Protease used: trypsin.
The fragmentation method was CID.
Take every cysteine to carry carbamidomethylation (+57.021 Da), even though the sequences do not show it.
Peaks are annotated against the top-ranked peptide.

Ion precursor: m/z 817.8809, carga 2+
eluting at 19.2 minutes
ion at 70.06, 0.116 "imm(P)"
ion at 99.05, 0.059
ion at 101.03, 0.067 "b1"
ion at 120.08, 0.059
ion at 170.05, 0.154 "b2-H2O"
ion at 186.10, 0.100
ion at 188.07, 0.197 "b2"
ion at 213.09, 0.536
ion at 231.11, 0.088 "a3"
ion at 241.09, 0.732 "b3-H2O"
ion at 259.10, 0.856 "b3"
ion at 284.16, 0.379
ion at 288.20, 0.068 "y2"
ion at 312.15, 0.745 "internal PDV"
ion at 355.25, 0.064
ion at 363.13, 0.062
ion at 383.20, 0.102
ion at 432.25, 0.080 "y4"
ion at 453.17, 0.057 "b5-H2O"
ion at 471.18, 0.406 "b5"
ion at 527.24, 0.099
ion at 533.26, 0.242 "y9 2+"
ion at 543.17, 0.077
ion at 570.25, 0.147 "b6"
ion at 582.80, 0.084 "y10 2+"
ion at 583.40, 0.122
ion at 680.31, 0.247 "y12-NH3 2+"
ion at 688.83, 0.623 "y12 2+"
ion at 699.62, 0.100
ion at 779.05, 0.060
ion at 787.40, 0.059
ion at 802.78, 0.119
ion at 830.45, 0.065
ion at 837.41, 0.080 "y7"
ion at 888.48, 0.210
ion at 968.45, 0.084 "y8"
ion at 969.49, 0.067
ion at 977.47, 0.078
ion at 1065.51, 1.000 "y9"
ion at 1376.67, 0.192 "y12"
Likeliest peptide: [Carbamyl]-GSAPDVPMQNYGSLR, fairly confident
Modified residues: carbamylation on the N-terminus
Elemental formula: C68H107N21O24S
Calculated mass: 1633.7519 Da
Error: -2.8 ppm
Share of listed intensity explained: 72%
Backbone bonds with an ion: 9 of 14